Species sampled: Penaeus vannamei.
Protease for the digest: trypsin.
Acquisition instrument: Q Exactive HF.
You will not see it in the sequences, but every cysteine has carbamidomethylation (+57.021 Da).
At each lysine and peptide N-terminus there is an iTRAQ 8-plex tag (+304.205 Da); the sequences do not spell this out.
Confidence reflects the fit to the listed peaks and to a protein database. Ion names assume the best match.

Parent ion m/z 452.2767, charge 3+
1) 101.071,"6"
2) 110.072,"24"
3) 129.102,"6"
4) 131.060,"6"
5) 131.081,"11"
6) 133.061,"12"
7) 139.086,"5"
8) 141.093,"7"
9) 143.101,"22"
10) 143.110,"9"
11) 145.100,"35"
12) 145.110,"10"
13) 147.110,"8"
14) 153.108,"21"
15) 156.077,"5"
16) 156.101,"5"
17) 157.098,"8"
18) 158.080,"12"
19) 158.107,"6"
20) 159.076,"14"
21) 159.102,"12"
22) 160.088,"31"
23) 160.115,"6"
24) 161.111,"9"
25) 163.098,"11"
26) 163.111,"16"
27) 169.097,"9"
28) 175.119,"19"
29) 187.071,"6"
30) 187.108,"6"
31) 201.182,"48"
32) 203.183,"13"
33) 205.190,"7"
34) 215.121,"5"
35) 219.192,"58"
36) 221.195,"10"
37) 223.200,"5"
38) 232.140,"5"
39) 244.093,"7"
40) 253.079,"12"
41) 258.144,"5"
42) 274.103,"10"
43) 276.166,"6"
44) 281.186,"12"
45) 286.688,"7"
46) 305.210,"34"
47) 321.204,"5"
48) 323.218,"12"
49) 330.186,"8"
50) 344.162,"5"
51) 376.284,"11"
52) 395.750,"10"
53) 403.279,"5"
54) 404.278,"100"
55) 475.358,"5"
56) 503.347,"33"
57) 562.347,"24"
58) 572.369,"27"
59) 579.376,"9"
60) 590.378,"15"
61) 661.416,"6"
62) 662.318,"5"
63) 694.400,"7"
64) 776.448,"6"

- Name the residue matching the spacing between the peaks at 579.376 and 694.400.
  The interval measures 115.024 and matches aspartate (D), residue mass 115.027.

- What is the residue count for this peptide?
  7 residues.

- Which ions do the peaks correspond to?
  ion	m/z
Q immonium	101.071
VSA internal	258.144
SAD internal	274.103
intact tag	305.210
a1	376.284
b1	404.278
b2	503.347
y2-17	562.347
b3-18	572.369
y2	579.376
b3	590.378
b4	661.416
y3	694.400
b5	776.448

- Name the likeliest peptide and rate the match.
  VVSADQK
Match confidence: very likely
Runners-up: nothing close

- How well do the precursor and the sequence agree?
  The error is +0.4 ppm, given a calculated m/z of 452.2765.

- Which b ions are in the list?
  b1, b2, b3, b4 and b5.

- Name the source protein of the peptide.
  Aspartate--tRNA ligase, cytoplasmic (C7M84_003516, A0A3R7PNN1), residues 149 to 155.

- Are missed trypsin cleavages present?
  There are none.